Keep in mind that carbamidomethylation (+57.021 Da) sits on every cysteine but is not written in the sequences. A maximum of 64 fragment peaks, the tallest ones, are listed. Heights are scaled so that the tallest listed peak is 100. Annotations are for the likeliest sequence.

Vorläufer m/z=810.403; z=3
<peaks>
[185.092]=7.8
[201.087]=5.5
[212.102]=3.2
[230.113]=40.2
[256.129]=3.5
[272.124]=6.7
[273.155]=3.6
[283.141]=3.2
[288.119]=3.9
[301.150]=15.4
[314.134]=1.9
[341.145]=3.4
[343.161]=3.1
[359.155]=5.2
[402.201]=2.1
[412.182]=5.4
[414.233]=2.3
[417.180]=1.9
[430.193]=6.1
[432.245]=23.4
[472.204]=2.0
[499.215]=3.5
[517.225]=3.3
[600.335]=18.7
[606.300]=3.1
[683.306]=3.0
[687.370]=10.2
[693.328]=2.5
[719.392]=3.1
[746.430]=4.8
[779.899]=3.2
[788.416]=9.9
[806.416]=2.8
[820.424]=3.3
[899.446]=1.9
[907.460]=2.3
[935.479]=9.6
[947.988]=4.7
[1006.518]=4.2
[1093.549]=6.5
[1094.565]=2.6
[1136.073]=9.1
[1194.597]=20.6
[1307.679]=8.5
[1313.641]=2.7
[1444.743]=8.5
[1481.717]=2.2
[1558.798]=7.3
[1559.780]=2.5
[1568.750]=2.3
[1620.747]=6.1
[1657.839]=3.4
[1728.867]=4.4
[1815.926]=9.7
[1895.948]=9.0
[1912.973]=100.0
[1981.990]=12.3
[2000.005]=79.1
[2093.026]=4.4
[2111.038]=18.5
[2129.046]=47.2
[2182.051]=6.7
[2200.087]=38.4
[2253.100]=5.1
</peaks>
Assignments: 432.25: y4, 600.34: y6 +PA, 687.37: y7 +S, 788.42: y8 +T, 935.48: y9 +F, 1006.52: y10 +A, 1093.55: y11 +S, 1194.60: y12 +T, 1307.68: y13 +L, 1444.74: y14 +H, 1558.80: y15 +N, 779.90: y15^2, 1657.84: y16 +V, 1815.93: y18 +SA, 1912.97: y19 +P, 2000.01: y20 +S, 2129.05: y21 +E, 2200.09: y22 +A, 1136.07: y23^2 +A, 230.11: b3 +SAA, 301.15: b4 +A, 430.19: b5 +E, 517.23: b6 +S, 2182.05: b23, 414.23: y4-H2O, 820.42: y16-H2O^2, 1895.95: y19-NH3, 947.99: y19-H2O^2, 1981.99: y20-H2O, 2111.04: y21-H2O, 2253.10: y23-H2O, 212.10: b3-H2O, 283.14: b4-H2O, 412.18: b5-H2O, 499.22: b6-H2O, 683.31: b8-H2O, 273.16: a4, 402.20: a5, 185.09: SP internal, 201.09: AE internal, 256.13: PSA internal, 272.12: AAE internal, 288.12: AES internal, 314.13: ESP internal, 343.16: AAAE internal, 359.16: AAES internal, 606.30: PSAVNH internal
Plausible peptides:
- SAAAESPSAVNHLTSAFTSPAPSTK 99%
Chemical formula: C104H165N29O38
Calculated mass: 2428.1870 Da
Intensity explained: 92%

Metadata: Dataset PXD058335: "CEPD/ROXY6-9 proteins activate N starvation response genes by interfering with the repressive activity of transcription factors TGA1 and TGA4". In terms of species, the sample is from Arabidopsis thaliana. Sample details: strain: Col-0; material: root; treatment: biotin 150 µM, 1 h; extract: streptavidin pull-down of biotinylated proteins. Enzyme: trypsin. Mass spectrometer used: Q Exactive HF. Fragments with a clear isotope pattern were recalculated as singly charged ions.